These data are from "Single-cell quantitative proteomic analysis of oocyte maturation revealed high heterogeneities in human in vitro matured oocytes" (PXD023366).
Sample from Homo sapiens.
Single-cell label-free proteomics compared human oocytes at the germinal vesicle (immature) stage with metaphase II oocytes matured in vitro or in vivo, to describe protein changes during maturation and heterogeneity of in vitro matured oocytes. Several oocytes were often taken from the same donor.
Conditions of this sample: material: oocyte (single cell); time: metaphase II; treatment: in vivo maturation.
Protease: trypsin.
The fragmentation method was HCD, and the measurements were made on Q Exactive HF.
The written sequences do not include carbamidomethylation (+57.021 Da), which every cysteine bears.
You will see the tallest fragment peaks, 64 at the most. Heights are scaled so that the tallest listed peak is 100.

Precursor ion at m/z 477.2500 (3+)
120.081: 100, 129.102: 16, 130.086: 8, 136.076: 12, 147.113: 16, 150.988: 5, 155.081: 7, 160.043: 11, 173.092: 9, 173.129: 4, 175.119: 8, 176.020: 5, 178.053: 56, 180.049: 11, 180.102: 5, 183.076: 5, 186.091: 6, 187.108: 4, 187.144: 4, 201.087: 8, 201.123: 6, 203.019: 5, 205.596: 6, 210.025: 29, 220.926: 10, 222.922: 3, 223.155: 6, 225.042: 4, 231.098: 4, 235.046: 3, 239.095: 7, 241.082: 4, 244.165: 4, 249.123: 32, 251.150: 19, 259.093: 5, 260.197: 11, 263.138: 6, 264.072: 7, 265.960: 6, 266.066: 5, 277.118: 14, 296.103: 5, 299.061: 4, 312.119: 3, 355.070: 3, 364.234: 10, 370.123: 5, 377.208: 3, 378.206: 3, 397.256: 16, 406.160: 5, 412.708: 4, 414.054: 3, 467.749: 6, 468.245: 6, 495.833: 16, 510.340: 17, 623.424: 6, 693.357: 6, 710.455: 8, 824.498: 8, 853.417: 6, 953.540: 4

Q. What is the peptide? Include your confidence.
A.
#1 FEEAENSLLHLK [confident]

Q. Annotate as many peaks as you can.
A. 120.081 = Imm-F, 129.102 = y1-H2O, 130.086 = y1-NH3, 147.113 = y1, 249.123 = a2, 260.197 = y2, 277.118 = b2, 364.234 = LLH internal, 397.256 = y3, 406.160 = b3, 510.340 = y4, 623.424 = y5, 710.455 = y6, 824.498 = y7, 953.540 = y8

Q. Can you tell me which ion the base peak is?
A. What appears at m/z 120.081 is Imm-F, namely the immonium ion of phenylalanine.

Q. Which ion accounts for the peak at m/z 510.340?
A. m/z 510.340 is labelled y4, which refers to the last 4 residues (LHLK), charge 1+.